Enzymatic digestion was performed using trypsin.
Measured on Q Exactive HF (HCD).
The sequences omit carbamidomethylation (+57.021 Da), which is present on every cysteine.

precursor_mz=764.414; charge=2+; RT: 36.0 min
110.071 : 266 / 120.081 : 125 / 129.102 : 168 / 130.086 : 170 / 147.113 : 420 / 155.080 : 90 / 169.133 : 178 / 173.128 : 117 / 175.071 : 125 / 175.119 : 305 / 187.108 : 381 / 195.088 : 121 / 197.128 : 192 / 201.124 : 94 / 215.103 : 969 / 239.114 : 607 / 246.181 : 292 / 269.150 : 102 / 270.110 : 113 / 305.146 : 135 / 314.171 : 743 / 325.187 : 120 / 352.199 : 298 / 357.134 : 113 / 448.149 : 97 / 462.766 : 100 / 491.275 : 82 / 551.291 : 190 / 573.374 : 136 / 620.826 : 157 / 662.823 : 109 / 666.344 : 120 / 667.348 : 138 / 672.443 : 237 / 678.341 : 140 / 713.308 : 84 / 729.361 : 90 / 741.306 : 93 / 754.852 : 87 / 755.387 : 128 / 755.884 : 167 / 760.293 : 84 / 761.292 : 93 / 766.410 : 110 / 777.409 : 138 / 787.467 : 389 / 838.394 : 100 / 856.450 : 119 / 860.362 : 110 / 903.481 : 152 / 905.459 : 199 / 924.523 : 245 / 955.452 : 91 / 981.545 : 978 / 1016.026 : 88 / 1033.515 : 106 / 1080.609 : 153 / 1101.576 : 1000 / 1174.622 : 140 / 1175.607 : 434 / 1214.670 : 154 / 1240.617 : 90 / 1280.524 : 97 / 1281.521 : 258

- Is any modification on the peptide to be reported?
  No reportable modification.

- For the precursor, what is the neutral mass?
  1526.813 Da, the result of (m/z minus 1.00728) times 2.

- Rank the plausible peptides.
  DVVLPVQTEETAVK - 99%

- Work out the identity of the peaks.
  129.102 y1-H2O; 130.086 y1-NH3; 147.113 y1; 187.108 a2; 215.103 b2; 246.181 y2; 314.171 b3; 325.187 internal PVQ; 551.291 y10(2+); 905.459 y8; 1101.576 y10; 1214.670 y11

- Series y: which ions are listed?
  y1, y2, y8, y10 and y11.

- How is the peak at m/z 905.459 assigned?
  m/z 905.459, ion y8, the last 8 residues (QTEETAVK), charge 1+.

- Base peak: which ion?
  The ion observed at m/z 1101.576 is y10. It represents the last 10 residues (PVQTEETAVK), charge 1+.

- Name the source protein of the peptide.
  Microtubule-associated protein 4 (MAP4, P36225), residues 305 to 318.